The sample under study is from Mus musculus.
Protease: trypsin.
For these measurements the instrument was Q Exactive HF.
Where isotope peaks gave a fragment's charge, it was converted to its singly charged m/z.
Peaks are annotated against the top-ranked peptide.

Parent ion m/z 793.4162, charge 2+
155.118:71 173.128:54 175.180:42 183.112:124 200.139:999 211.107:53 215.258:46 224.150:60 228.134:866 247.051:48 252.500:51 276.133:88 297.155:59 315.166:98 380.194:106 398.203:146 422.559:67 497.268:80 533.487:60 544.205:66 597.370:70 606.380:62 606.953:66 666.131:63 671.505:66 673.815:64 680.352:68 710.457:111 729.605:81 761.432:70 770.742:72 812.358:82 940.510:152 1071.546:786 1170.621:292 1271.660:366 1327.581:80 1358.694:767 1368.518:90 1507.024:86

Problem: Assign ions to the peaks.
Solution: 200.139 a2, 211.107 b2-NH3, 228.134 b2, 297.155 b3-H2O, 315.166 b3, 398.203 b4-H2O, 497.268 b5-H2O, 597.370 y5, 710.457 y6, 940.510 y8, 1071.546 y9, 1170.621 y10, 1271.660 y11, 1358.694 y12

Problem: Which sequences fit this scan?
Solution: NLSTVMDDIHTVLK
Estimated probability: 99%

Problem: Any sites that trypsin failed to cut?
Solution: No.

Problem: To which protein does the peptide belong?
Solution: Cell division cycle and apoptosis regulator protein 1 (Ccar1, Q8CH18), residues 1113 to 1126.

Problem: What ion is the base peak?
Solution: m/z 200.139 is assigned as a2, that is, the first 2 residues (NL), charge 1+, minus CO.

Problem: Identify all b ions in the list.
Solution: b2 and b3.